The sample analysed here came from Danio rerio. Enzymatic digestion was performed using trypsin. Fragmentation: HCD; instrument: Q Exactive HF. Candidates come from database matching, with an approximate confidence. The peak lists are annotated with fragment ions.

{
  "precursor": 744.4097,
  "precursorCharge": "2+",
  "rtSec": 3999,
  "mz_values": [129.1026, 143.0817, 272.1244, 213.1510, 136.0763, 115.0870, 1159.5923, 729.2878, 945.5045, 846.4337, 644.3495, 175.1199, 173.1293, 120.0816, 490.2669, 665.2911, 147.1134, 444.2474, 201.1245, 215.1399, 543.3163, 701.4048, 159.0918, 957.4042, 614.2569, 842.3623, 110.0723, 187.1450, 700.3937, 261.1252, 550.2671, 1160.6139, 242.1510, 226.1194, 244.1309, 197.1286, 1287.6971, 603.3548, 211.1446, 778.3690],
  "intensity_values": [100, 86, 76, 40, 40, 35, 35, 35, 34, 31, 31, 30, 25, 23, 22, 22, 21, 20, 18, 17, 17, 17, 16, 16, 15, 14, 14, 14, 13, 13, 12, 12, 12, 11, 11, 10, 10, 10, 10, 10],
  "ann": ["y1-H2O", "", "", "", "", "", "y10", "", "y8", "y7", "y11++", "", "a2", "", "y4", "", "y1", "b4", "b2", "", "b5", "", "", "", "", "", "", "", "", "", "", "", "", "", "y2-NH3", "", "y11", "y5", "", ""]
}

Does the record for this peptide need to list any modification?
Negative.

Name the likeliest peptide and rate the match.
SLKDVVNELTQNK
Confidence: secure, 99%
Other candidates: none close

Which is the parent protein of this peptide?
All-trans-retinol 13,14-reductase (retsat.1, A0JMQ8), residues 236 to 248.